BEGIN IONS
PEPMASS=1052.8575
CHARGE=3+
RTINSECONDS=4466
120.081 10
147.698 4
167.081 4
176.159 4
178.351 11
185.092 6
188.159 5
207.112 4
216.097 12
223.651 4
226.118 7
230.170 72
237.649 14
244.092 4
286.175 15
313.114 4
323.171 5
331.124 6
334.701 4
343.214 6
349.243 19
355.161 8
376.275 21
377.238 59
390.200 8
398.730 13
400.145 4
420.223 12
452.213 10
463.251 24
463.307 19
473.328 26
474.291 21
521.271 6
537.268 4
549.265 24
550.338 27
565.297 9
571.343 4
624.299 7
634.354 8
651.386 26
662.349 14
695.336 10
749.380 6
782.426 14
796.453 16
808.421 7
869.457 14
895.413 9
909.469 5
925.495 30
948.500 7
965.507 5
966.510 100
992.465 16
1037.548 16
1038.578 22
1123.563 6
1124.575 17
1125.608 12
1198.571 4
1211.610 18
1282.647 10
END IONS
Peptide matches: {"[TMT6plex]-FPPPQELSQDSFGSQASSAPSMTSSK[TMT6plex]": "secure"}
Mods: a TMT 6/10/11-plex tag on the N-terminus and a TMT 6/10/11-plex tag on K26; Formula: C131[13C]8H216N32[15N]2O47S; Calculated monoisotopic mass: 3155.5487 Da; Precursor error: +0.6 ppm; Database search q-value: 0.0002; Precursor neutral mass: 3155.551 Da
Explained peaks: 376.28 [y1 +K[TMT6plex]]; 463.31 [y2 +S]; 550.34 [y3 +S]; 651.39 [y4 +T]; 782.43 [y5 +M]; 869.46 [y6 +S]; 966.51 [y7 +P]; 1037.55 [y8 +A]; 1124.58 [y9 +S]; 1211.61 [y10 +S]; 1282.65 [y11 +A]; 377.24 [b1 +[TMT6plex]-F]; 474.29 [b2 +P]; 571.34 [b3 +P]; 796.45 [b5 +PQ]; 925.50 [b6 +E]; 1038.58 [b7 +L]; 1125.61 [b8 +S]; 634.35 [y4-17]; 948.50 [y7-18]; 349.24 [a1]; 167.08 [int. PS-18]; 185.09 [int. PS]; 216.10 [int. SQ]; 226.12 [int. PQ]; 244.09 [int. QD]; 313.11 [int. SQD-18]; 323.17 [int. PPQ]; 331.12 [int. SQD]; 355.16 [int. PQE]; 420.22 [int. PPPQ]; 452.21 [int. PPQE]; 549.27 [int. PPPQE]; 565.30 [int. PPQEL]; 662.35 [int. PPPQEL]; 120.08 [imm F]; 230.17 [tag ion]

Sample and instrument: Species listed for the study: Homo sapiens and Mus musculus. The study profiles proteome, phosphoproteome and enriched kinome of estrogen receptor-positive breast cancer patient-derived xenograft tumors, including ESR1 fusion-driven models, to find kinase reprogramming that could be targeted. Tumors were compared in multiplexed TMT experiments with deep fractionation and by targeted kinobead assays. Recorded for this sample: material: patient-derived xenograft tumor; clinical group: ER-positive breast cancer; fraction: 05. Digestion was done with trypsin. How were the spectra acquired? On LTQ Orbitrap, using HCD.